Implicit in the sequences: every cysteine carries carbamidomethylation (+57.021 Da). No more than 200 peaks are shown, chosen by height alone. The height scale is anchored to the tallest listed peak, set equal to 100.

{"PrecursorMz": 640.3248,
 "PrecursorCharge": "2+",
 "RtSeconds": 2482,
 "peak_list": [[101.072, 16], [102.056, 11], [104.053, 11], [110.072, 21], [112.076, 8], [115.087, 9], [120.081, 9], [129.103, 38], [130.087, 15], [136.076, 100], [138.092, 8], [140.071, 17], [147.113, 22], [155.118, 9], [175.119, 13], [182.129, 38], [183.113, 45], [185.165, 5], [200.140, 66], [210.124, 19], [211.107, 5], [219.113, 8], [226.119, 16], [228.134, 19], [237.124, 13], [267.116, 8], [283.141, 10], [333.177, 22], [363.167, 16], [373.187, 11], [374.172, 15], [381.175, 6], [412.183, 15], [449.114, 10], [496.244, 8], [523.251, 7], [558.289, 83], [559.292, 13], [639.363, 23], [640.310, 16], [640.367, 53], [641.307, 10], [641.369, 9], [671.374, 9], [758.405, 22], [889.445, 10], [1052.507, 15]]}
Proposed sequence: QVYMSLPQGEK
Assignment confidence: 0.99
Mods: none; Explained intensity: 60%; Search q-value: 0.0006; Species: Equus caballus; Order taken from the database: Q1-V2, P7-Q8, G9-E10
Interpreted peaks: 147.113 -> y1, 333.177 -> y3, 558.289 -> y5, 671.374 -> y6, 758.405 -> y7, 889.445 -> y8, 1052.507 -> y9, 228.134 -> b2, 129.103 -> y1-H2O, 130.087 -> y1-NH3, 210.124 -> b2-H2O, 211.107 -> b2-NH3, 373.187 -> b3-H2O, 374.172 -> b3-NH3, 101.072 -> a1, 200.140 -> a2, 226.119 -> int PQ, 283.141 -> int PQG, 412.183 -> int PQGE, 102.056 -> imm. E, 104.053 -> imm. M, 136.076 -> imm. Y, 559.292 -> y5 isotope

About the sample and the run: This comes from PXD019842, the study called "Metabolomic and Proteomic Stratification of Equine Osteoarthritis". Organism of origin: Equus caballus. Recorded for this sample: material: synovial fluid; extract: ProteoMiner depleted. Peptides were produced with trypsin as the protease. Data acquired on Q Exactive.